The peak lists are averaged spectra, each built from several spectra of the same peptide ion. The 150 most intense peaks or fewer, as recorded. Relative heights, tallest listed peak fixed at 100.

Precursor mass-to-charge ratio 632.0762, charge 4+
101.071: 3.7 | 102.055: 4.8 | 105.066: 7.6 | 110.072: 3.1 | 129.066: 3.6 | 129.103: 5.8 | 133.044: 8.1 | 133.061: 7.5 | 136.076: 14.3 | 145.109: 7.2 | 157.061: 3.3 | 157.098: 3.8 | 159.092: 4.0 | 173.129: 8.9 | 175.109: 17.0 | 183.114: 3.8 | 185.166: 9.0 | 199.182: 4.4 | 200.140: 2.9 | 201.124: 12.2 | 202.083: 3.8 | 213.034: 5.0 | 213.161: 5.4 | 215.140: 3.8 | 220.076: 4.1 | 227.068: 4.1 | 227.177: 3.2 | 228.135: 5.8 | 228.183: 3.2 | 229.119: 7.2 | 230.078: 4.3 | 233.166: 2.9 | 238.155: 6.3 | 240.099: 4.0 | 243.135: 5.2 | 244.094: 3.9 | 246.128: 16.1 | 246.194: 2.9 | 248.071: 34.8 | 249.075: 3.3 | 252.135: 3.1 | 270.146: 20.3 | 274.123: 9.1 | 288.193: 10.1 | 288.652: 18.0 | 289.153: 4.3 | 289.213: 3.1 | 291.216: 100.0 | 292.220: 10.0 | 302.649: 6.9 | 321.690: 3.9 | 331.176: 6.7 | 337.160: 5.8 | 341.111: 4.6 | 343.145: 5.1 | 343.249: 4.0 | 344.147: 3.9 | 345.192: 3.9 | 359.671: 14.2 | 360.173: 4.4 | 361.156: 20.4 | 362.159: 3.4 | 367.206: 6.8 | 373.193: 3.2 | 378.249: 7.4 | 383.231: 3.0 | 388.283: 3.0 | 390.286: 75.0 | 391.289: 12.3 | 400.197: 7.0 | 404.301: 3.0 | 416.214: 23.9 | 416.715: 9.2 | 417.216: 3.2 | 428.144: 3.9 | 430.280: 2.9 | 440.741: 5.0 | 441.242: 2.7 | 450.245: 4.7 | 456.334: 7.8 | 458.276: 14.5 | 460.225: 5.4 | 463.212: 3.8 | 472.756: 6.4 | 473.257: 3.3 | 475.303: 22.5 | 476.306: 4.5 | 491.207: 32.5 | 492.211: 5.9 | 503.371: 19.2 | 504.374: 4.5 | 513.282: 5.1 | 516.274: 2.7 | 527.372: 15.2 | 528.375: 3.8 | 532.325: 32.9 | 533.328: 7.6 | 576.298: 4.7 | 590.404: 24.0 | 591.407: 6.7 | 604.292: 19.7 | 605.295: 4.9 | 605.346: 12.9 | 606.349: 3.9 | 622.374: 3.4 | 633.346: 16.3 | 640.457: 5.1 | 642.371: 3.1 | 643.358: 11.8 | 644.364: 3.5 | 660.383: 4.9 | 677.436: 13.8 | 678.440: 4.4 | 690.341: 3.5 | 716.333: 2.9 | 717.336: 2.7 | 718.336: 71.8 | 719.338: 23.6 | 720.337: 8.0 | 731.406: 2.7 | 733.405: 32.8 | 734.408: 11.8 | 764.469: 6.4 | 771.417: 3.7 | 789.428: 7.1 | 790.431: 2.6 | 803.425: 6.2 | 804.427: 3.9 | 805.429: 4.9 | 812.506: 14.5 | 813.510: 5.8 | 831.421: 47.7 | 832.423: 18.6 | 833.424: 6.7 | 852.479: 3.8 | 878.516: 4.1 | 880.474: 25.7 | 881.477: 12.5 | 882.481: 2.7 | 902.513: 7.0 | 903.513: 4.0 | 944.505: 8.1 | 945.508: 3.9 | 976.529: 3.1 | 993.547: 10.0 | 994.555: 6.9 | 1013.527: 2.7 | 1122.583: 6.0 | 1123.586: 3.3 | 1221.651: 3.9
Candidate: (itraq4)-GEC(cam)INLISC(cam)IVEDNSSSLVK(itraq4) (99%)
Calculated monoisotopic mass: 2524.2757 Da; Intensity explained: 45%; Backbone bonds with an ion: 16 of 19
Fragment matches: E immonium (102.055), C(cam) immonium (133.044), intact tag (145.109), y1 (291.216), y1 iso1 (292.220), b2 (331.176), internal-ISC(cam)-H2O (343.145), internal-VED (344.147), internal-ISC(cam) (361.156), internal-ISC(cam) iso1 (362.159), internal-C(cam)IV (373.193), y2 (390.286), y2 iso1 (391.289), internal-SC(cam)IV (460.225), a3 (463.212), b3 (491.207), b3 iso1 (492.211), y3 (503.371), y3 iso1 (504.374), a4 (576.298), y4 (590.404), y4 iso1 (591.407), b4 (604.292), b4 iso1 (605.295), y5 (677.436), y5 iso1 (678.440), a5 (690.341), b5 (718.336), b5 iso1 (719.338), b5 iso2 (720.337), y6 (764.469), a6 (803.425), a6 iso1 (804.427), b6 (831.421), b6 iso1 (832.423), b6 iso2 (833.424), y7 (878.516), b7 (944.505), b7 iso1 (945.508), y8 (993.547), y8 iso1 (994.555), b8-H2O (1013.527), y9 (1122.583), y9 iso1 (1123.586), y10 (1221.651)

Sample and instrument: Taxonomy: Plasmodium falciparum. The spectra were recorded with HCD fragmentation.